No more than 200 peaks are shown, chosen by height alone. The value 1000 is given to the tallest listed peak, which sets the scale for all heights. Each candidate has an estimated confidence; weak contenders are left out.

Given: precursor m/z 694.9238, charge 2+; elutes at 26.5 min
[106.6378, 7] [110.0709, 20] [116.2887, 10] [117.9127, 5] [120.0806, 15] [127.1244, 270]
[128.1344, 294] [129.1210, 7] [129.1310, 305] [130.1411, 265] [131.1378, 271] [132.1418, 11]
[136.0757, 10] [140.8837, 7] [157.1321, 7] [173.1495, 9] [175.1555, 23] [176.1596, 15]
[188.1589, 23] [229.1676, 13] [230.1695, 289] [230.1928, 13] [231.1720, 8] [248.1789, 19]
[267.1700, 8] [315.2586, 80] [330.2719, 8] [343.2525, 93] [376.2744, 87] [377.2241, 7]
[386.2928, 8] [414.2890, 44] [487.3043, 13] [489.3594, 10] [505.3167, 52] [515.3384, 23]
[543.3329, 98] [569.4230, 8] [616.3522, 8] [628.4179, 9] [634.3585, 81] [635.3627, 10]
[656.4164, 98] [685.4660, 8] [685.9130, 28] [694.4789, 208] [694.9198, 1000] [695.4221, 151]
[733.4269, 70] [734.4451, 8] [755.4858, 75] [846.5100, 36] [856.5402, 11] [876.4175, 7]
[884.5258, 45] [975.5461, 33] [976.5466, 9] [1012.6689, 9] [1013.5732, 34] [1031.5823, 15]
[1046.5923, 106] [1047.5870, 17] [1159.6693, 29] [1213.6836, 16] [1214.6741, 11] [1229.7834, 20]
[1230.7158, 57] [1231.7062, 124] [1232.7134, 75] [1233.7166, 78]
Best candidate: (+229.16)-IAELVEEK(+229.16) (0.99)
Modified residues: a TMT 6/10/11-plex tag on the N-terminus and a TMT 6/10/11-plex tag on K8
Formula: C57[13C]8H111N11[15N]2O19
Calculated monoisotopic mass: 1387.8328 Da
Mass error: +0.2 ppm
Share of listed intensity explained: 81%
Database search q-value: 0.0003
Residues whose order the peaks leave open: none
Fragment assignments: 127.1244 (tag reporter) | 128.1344 (tag reporter) | 129.1310 (tag reporter) | 130.1411 (tag reporter) | 131.1378 (tag reporter) | 132.1418 (tag reporter M+1) | 230.1695 (whole tag) | 231.1720 (whole tag M+1) | 315.2586 (a1) | 343.2525 (b1) | 376.2744 (y1) | 386.2928 (a2) | 414.2890 (b2) | 487.3043 (y2-H2O) | 505.3167 (y2) | 515.3384 (a3) | 543.3329 (b3) | 616.3522 (y3-H2O) | 628.4179 (a4) | 634.3585 (y3) | 635.3627 (y3 M+1) | 656.4164 (b4) | 685.9130 (p-H2O++) | 694.9198 (p++) | 695.4221 (p++ M+1) | 733.4269 (y4) | 755.4858 (b5) | 846.5100 (y5) | 884.5258 (b6) | 975.5461 (y6) | 976.5466 (y6 M+1) | 1013.5732 (b7) | 1046.5923 (y7) | 1047.5870 (y7 M+1)

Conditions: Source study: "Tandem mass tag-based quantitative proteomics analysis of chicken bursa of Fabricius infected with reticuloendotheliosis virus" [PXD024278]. Organism: Gallus gallus. Conditions of this sample: strain: specific-pathogen-free chicken; material: bursa of Fabricius; fraction: 5. Digestion was done with trypsin. Mass spectrometer: Q Exactive Plus. Fragmentation method: HCD.